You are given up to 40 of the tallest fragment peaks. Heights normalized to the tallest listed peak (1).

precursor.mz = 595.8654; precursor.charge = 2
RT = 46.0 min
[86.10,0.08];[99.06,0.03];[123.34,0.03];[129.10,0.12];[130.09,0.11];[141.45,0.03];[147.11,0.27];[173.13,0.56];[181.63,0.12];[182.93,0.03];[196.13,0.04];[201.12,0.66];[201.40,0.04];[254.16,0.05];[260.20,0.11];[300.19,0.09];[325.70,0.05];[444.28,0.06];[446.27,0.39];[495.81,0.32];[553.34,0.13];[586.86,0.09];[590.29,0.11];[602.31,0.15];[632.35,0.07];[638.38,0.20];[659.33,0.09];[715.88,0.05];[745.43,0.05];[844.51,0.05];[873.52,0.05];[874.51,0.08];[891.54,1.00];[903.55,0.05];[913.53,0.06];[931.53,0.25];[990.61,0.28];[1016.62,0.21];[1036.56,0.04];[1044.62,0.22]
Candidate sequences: {"SIVPRPPPSLK": "99%"}
Theoretical neutral mass: 1189.7183 Da
Backbone bonds with an ion: 7 of 10
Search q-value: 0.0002
Fragment annotation: 147.11 y1, 260.20 y2, 444.28 y4, 638.38 y6, 891.54 y8, 446.27 y8++, 990.61 y9, 495.81 y9++, 201.12 b2, 300.19 b3, 553.34 b5, 325.70 b6++, 931.53 b9, 1044.62 b10, 129.10 y1-H2O, 130.09 y1-NH3, 873.52 y8-H2O, 874.51 y8-NH3, 913.53 b9-H2O, 173.13 a2, 1016.62 a10, 586.86 p-H2O++, 254.16 internal-PR, 632.35 internal-PRPPPS, 86.10 imm L/I

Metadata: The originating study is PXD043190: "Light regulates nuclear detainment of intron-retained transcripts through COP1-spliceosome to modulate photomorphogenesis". The sample was obtained from Arabidopsis thaliana. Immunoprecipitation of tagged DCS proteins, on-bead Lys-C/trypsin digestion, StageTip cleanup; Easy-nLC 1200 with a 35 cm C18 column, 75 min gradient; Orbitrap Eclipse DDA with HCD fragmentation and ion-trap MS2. Sample details: genotype: DCS3 overexpression (HA tag); treatment: immunoprecipitation bait DCS3 (HA tag). Enzyme used for proteolysis: trypsin. Note that fragmentation was by HCD.